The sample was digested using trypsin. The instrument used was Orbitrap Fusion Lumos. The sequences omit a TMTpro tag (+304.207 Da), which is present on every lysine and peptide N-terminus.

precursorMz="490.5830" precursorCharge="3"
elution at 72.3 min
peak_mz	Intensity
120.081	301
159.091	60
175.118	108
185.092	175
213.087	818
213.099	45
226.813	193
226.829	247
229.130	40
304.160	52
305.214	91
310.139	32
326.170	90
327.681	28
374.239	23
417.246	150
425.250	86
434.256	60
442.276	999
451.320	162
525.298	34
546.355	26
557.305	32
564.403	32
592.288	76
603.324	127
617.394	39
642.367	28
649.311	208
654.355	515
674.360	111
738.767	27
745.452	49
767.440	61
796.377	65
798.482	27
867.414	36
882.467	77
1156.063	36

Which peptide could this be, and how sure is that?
{"DGDGFAWIER": "95%"}

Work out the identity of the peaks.
imm(F) (120.081); imm(W) (159.091); y1 (175.118); y2 (304.160); whole tag (305.214); y3 (417.246); b3 (592.288); y4 (603.324); b4 (649.311); y5 (674.360); b5 (796.377); b6 (867.414)

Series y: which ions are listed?
y1, y2, y3, y4 and y5.

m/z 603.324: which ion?
Peak m/z 603.324 -> y4: the last 4 residues (WIER), charge 1+.

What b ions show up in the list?
b3, b4, b5 and b6.